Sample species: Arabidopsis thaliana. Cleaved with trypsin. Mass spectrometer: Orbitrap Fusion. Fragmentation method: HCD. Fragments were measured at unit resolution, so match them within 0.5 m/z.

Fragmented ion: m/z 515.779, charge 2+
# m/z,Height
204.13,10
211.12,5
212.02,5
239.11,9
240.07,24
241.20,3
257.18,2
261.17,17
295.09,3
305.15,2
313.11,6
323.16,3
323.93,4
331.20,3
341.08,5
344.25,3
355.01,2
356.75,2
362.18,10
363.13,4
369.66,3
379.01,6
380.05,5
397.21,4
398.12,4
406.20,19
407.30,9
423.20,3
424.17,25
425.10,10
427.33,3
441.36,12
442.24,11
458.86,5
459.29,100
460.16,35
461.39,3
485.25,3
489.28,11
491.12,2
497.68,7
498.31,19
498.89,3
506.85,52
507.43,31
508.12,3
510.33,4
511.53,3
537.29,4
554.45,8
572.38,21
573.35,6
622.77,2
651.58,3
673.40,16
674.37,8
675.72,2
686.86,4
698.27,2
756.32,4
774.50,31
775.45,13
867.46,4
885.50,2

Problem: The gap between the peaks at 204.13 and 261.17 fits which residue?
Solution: gap=57.04; residue=glycine (G); residue mass=57.02

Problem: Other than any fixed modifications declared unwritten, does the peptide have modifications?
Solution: No, nothing to report.

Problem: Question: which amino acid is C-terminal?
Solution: Lysine, K.

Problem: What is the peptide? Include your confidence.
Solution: QQTTLPTGGK
Est. probability: 99%
Alternative assignments: none in contention

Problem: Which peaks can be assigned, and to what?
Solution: 204.13 y2 | 239.11 b2-H2O | 240.07 b2-NH3 | 257.18 b2 | 261.17 y3 | 341.08 b3-NH3 | 344.25 y4-H2O | 362.18 y4 | 441.36 b4-H2O or y5-H2O | 459.29 y5 or b4 | 506.85 precursor-H2O²⁺ | 572.38 y6 or b5 | 673.40 y7 | 674.37 y7 M+1 | 774.50 y8 | 775.45 y8 M+1 | 867.46 b9-NH3 | 885.50 y9-NH3

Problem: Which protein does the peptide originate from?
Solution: Auxin efflux carrier component 3 (PIN3, Q9S7Z8), residues 338 to 347 (not unique: other genes encoding it, 2).

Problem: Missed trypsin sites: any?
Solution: No missed cleavages.

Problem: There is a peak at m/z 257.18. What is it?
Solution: The ion at m/z 257.18 is b2, corresponding to the first 2 residues (QQ), charge 1+.